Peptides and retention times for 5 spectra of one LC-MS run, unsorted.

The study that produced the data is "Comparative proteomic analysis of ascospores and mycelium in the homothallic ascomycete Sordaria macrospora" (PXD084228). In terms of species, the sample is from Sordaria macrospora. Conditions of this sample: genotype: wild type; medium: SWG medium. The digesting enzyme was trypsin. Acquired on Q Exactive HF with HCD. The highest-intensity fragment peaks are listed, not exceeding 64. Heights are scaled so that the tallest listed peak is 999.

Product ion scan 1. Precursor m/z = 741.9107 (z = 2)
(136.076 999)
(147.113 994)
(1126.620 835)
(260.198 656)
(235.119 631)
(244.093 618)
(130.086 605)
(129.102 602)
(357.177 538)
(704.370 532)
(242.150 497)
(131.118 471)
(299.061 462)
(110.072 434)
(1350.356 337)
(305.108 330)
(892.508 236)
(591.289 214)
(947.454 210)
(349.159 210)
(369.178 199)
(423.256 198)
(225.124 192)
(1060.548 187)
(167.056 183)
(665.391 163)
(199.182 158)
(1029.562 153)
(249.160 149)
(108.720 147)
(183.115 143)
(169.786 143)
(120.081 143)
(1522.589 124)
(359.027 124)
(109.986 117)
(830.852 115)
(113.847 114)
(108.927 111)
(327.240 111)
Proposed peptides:
1. IQDPHNIELYLK	90%
Peak identities:
immonium H: 110.072
y1-H2O: 129.102
y1-NH3: 130.086
immonium Y: 136.076
y1: 147.113
b2-NH3: 225.124
int PH: 235.119
b2: 242.150
int QD: 244.093
y2: 260.198
int PHN: 349.159
b3: 357.177
y3: 423.256
b5: 591.289
y5: 665.391
int PHNIEL: 704.370
y7: 892.508
b8: 947.454
y8: 1029.562
b9: 1060.548
y9: 1126.620
tR = 36.4 min

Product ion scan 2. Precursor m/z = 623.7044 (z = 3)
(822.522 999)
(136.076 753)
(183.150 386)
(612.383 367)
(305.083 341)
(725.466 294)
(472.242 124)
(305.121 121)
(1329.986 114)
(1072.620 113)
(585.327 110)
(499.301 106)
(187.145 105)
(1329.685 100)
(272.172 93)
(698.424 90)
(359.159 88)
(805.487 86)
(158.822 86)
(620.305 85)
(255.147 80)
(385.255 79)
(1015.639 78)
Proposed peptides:
1. LTAADILVSYPLLNLPR	99%
Peak identities:
immonium Y: 136.076
a2: 187.145
y2-NH3: 255.147
y2: 272.172
int TAAD: 359.159
y3: 385.255
b5: 472.242
y4: 499.301
b6: 585.327
y5: 612.383
y6: 725.466
y7-NH3: 805.487
y7: 822.522
y9: 1072.620
tR = 82.8 min

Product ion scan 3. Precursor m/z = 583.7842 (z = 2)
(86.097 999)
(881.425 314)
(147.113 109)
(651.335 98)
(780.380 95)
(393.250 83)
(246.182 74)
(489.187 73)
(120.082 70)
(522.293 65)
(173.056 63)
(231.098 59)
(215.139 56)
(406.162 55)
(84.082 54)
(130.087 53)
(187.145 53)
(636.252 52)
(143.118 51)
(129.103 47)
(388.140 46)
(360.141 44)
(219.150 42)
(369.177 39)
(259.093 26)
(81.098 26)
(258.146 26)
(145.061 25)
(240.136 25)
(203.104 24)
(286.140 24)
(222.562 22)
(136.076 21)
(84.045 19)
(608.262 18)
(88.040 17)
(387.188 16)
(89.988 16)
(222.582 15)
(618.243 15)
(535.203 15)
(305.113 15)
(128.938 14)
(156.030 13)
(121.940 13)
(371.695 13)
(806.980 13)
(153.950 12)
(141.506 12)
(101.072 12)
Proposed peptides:
1. DGITEEEFVK	99%
Peak identities:
immonium E-H2O: 84.045
immonium K-NH3: 84.082
immonium L/I: 86.097
a1: 88.040
immonium F: 120.082
y1-H2O: 129.103
y1-NH3: 130.087
a2: 145.061
y1: 147.113
b2: 173.056
int IT-CO: 187.145
int TE-CO: 203.104
int IT: 215.139
int TE: 231.098
y2: 246.182
a3: 258.146
int EE: 259.093
b3: 286.140
int TEE: 360.141
b4-H2O: 369.177
b4: 387.188
y3: 393.250
int EEF: 406.162
int TEEE: 489.187
y4: 522.293
int EEEF: 535.203
y5: 651.335
y6: 780.380
y7: 881.425
tR = 33.8 min

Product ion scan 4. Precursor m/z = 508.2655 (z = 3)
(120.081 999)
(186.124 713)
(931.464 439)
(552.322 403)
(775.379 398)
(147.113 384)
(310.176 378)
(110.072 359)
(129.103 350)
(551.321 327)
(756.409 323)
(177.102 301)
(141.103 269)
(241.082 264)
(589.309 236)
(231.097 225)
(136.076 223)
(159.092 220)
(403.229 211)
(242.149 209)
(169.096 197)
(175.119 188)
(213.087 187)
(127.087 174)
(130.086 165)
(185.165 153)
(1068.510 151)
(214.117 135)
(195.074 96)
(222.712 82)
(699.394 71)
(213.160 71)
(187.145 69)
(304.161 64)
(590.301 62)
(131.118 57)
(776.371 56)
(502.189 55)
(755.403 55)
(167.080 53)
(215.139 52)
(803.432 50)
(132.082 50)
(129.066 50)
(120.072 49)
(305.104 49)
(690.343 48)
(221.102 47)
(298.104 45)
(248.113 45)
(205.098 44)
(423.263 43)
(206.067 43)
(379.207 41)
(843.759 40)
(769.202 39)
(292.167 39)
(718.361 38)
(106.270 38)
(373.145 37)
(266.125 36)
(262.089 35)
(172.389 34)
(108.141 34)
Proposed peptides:
1. NVLQHGVGEWVER	99%
Peak identities:
immonium H: 110.072
immonium W: 159.092
y1: 175.119
a2: 186.124
b2: 214.117
y2: 304.161
b3-NH3: 310.176
int LQH: 379.207
y3: 403.229
y4: 589.309
y5: 718.361
y6: 775.379
y8: 931.464
y9: 1068.510
tR = 30.0 min

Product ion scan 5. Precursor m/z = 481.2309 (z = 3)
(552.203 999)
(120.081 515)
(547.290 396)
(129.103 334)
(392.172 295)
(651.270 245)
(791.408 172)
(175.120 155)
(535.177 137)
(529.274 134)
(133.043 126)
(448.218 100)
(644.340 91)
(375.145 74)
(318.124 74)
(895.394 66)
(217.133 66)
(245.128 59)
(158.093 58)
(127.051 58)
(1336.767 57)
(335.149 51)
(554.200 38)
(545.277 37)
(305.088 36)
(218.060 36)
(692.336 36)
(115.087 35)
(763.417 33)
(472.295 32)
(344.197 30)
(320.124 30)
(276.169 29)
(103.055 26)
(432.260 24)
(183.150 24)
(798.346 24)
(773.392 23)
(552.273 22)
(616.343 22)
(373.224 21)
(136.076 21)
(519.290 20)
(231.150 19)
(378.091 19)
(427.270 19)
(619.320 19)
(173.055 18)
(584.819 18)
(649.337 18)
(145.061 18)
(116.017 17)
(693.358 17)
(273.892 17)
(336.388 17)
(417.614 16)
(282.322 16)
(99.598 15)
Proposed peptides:
1. DGFKVPFVC[Carbamidomethyl]GC[Carbamidomethyl]R	99%
Peak identities:
immonium F: 120.081
immonium C(cam): 133.043
a2: 145.061
y1-NH3: 158.093
b2: 173.055
y1: 175.120
int PF-CO: 217.133
int C[Carbamidomethyl]G: 218.060
int PF: 245.128
int FK: 276.169
y2-NH3: 318.124
b3: 320.124
y2: 335.149
int VPF: 344.197
y3-NH3: 375.145
int C[Carbamidomethyl]GC[Carbamidomethyl]: 378.091
y3: 392.172
int GFKV: 432.260
b4: 448.218
int FKVP: 472.295
a5: 519.290
b5-H2O: 529.274
y4-NH3: 535.177
b5: 547.290
y4: 552.203
a6: 616.343
b6: 644.340
y5: 651.270
a7: 763.417
b7-H2O: 773.392
b7: 791.408
y6: 798.346
y7: 895.394
tR = 43.6 min